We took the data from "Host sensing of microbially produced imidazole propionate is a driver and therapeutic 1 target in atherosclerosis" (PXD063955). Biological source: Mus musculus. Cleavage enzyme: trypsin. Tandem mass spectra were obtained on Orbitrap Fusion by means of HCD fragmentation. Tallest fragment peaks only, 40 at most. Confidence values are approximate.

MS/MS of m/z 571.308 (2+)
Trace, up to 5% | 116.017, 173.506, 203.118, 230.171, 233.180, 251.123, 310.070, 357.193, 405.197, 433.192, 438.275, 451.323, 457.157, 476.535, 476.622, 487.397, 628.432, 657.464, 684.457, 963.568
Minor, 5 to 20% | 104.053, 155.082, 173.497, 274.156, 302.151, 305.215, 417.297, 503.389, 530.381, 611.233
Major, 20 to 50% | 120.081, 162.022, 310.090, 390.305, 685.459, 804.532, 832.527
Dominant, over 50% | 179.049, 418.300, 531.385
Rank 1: [+304.2071]-IIPGFMC[+57.0215] [almost certain]
Modified residues: a TMTpro tag on the N-terminus and carbamidomethylation on C7
Calculated mass: 1140.5996 Da
Share of listed intensity explained: 85%
Bonds covered: 6 of 6
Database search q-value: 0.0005
From protein: Peptidyl-prolyl cis-trans isomerase A (Ppia, P17742)
Neutral mass: 1140.601 Da
Residues whose order the peaks leave open: none
Matched peaks: 179.05 (y(1) +C[+57.0215]), 310.09 (y(2) +M), 457.16 (y(3) +F), 611.23 (y(5) +PG), 418.30 (b(1) +[+304.2071]-I), 531.39 (b(2) +I), 628.43 (b(3) +P), 685.46 (b(4) +G), 832.53 (b(5) +F), 963.57 (b(6) +M), 390.31 (a(1)), 503.39 (a(2)), 657.46 (a(4)), 804.53 (a(5)), 155.08 (internal PG), 302.15 (internal PGF), 433.19 (internal PGFM), 104.05 (imm. M), 120.08 (imm. F), 305.22 (whole tag)